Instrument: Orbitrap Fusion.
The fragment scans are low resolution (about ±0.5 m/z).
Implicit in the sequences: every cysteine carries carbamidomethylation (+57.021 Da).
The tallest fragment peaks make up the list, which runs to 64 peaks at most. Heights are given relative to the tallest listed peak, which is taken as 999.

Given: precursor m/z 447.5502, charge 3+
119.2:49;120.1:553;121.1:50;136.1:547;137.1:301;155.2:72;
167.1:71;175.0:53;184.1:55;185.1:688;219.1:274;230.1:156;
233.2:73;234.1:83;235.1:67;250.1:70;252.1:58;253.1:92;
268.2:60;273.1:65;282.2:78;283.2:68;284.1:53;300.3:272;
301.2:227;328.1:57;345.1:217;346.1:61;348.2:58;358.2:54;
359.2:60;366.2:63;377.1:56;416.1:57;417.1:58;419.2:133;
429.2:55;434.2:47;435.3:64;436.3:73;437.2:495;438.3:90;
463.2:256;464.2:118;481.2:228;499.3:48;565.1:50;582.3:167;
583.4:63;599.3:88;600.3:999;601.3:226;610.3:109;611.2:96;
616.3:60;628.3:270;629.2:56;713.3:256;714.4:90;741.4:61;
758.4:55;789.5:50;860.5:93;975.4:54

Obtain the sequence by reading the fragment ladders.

Charge 3+ and m/z 447.5502 put the neutral mass of the precursor at 1339.629 Da.

y series, read from the C-terminus, starting from water plus a proton (19.018):
y(n) 185.1: +166.1 = a gap that this step does not resolve
y(n) 300.3: +115.2 = D
y(n) 437.2: +136.9 = H
y(n) 600.3: +163.1 = Y
y(n) 713.3: +113.0 = L/I
y(n) 860.5: +147.2 = F
y(n) 975.4: +114.9 = D
Step from the last y ion to MH+: 365.2 = a gap that this step does not resolve

b ions, from the N-terminus, starting at a proton (1.007):
b2 252.1: +251.1 = a mass that would fit H + N
b3 366.2: +114.1 = N
b4 481.2: +115.0 = D
b5 628.3: +147.1 = F
b6 741.4: +113.1 = L/I

Reading, N- to C-terminus: (251.1 Da)NDFLYHD(166.1 Da) (unresolved stretches are given as masses). Mass does not tell L from I, so L stands for either.

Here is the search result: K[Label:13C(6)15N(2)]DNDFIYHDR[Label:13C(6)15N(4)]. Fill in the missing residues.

K[Label:13C(6)15N(2)]D weighs 251.136, for the gap of 251.1.
R[Label:13C(6)15N(4)] weighs 166.109, for the gap of 166.1.
Whole peptide: calculated 1339.628 Da, measured 1339.629.

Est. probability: 99%
Ion assignments:
120.1,imm F
136.1,imm Y
167.1,y1-18
185.1,y1
219.1,y3^2
234.1,b2-18
252.1,b2
282.2,y2-18
300.3,y2
366.2,b3
419.2,y3-18
437.2,y3
438.3,y3 iso1
463.2,b4-18
481.2,b4
582.3,y4-18
600.3,y4
601.3,y4 iso1
610.3,b5-18
628.3,b5
629.2,b5 iso1
713.3,y5
714.4,y5 iso1
741.4,b6
860.5,y6
975.4,y7